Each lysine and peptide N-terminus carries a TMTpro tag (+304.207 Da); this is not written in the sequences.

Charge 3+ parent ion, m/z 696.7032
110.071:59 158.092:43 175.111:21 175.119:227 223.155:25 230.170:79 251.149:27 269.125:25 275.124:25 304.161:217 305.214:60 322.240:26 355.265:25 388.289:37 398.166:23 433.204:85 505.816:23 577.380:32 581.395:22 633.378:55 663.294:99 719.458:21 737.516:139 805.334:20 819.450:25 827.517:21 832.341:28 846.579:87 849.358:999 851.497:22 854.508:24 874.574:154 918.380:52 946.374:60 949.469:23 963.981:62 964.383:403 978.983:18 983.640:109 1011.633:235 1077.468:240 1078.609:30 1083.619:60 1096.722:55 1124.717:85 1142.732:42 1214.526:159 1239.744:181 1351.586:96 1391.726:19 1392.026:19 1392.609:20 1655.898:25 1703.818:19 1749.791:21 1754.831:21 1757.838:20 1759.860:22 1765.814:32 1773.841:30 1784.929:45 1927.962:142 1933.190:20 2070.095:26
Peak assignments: 175.119 is y1 +R | 304.161 is y2 +E | 433.204 is y3 +E | 663.294 is y5 +TE | 849.358 is y7 +GE | 964.383 is y8 +D | 1077.468 is y9 +L | 1214.526 is y10 +H | 1351.586 is y11 +H | 737.516 is b1 +K | 874.574 is b2 +H | 1011.633 is b3 +H | 1124.717 is b4 +L | 1239.744 is b5 +D | 1655.898 is b9 | 1784.929 is b10 +E | 158.092 is y1-NH3 | 946.374 is y8-H2O | 819.450 is b9-H2O^2+ | 846.579 is a2 | 983.640 is a3 | 1096.722 is a4 | 223.155 is internal-HL-CO | 251.149 is internal-HL | 275.124 is internal-HH | 110.071 is imm(H) | 305.214 is intact tag
Proposed peptide: KHHLDGETEEER
Confidence: 99%
Other possibilities: none close
PTMs: only the fixed ones
Precursor mass error: -0.7 ppm
Matched intensity: 77%
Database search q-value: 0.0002
Observed mass: 2087.088 Da

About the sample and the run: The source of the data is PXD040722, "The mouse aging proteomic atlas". organism=Mus musculus. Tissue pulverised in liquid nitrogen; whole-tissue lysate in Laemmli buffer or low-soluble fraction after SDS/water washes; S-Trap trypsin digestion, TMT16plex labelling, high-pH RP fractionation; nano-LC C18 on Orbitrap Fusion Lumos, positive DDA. Proteolysis was carried out with trypsin. Instrument = Orbitrap Fusion Lumos.